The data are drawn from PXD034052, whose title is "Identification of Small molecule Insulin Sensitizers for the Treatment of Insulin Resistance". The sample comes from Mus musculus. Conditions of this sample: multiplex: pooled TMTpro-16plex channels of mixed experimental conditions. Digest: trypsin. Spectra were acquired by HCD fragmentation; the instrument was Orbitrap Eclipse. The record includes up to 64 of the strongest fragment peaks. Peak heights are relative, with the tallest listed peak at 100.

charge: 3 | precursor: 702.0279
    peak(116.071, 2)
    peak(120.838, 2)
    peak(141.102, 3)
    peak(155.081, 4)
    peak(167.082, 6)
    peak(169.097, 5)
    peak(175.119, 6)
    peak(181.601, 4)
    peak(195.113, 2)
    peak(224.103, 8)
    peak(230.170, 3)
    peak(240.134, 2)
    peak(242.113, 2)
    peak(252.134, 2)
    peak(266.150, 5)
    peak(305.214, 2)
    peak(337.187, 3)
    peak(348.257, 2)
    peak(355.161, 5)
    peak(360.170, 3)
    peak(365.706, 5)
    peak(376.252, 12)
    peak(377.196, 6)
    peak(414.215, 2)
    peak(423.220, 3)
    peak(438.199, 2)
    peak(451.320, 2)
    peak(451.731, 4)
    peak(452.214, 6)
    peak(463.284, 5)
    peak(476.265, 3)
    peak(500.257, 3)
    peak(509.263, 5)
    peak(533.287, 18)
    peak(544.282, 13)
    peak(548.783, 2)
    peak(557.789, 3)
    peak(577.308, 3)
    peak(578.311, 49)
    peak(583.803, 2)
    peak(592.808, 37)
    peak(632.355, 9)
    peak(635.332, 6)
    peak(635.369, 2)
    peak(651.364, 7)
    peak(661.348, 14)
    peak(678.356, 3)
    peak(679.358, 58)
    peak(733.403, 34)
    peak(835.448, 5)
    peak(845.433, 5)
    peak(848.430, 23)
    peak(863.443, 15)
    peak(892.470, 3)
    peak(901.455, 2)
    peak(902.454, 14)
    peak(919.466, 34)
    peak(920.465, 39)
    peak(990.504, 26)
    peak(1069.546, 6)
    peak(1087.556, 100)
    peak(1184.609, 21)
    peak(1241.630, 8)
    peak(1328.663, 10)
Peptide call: (+304.21)-ASDTPSGPPAADTVGVAMR
Certainty: almost certain
Modified residues: a TMTpro tag on the N-terminus
Formula: C82[13C]7H147N23[15N]2O31S
Theoretical neutral mass: 2103.0591 Da
Precursor error: +1.3 ppm
Cleavages seen: 17 of 18
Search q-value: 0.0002
Taxon: Mus musculus
Precursor neutral mass: 2103.062 Da
Ions assigned: int(PA-CO) at 141.10, int(GP) at 155.08, int(PA) at 169.10, y1 at 175.12, int(PP) at 195.11, int(PSG-H2O) at 224.10, int(PAA) at 240.13, int(PSG) at 242.11, int(GPP) at 252.13, int(PPA) at 266.15, tag ion at 305.21, int(PPAA) at 337.19, a1 at 348.26, int(PAAD) at 355.16, y3-NH3 at 360.17, b1 at 376.25, y3 at 377.20, int(PPAAD) at 452.21, b2 at 463.28, y4 at 476.27, y5 at 533.29, y11++ at 544.28, b3 at 578.31, y12-H2O++ at 583.80, y12++ at 592.81, y6 at 632.36, a4 at 651.36, b4-H2O at 661.35, b4 at 679.36, y7 at 733.40, a6 at 835.45, b6-H2O at 845.43, y8 at 848.43, b6 at 863.44, a7 at 892.47, y9-H2O at 901.46, b7-H2O at 902.45, y9 at 919.47, b7 at 920.47, y10 at 990.50, y11-H2O at 1069.55, y11 at 1087.56, y12 at 1184.61, y13 at 1241.63, y14 at 1328.66